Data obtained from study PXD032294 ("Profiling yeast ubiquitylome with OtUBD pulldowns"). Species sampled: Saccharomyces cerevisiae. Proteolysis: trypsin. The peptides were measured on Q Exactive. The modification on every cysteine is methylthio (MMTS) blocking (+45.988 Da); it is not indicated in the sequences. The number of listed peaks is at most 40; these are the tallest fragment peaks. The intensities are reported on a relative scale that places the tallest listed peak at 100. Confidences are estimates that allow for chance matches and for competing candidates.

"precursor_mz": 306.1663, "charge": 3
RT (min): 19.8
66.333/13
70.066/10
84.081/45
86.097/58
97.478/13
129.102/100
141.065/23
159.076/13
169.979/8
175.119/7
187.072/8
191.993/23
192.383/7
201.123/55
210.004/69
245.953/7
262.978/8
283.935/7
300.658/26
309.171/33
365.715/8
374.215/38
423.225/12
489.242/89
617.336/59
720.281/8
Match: ADIKDAQR
ID confidence: 0.99
Other contenders: nothing close
Modifications: none
Molecular formula: C37H65N13O14
Precursor error: -0.4 ppm
Explained intensity: 53%
Bonds covered: 6 of 7
Taxon: Saccharomyces cerevisiae
Observed mass: 915.477 Da
Fragment annotation: {"489.242": "y4", "617.336": "y5", "86.097": "imm L/I", "84.081": "imm K-NH3", "374.215": "y3", "309.171": "y5 2+", "300.658": "y5-NH3 2+", "159.076": "a2", "423.225": "y7 2+", "187.072": "b2", "365.715": "y6 2+", "175.119": "y1"}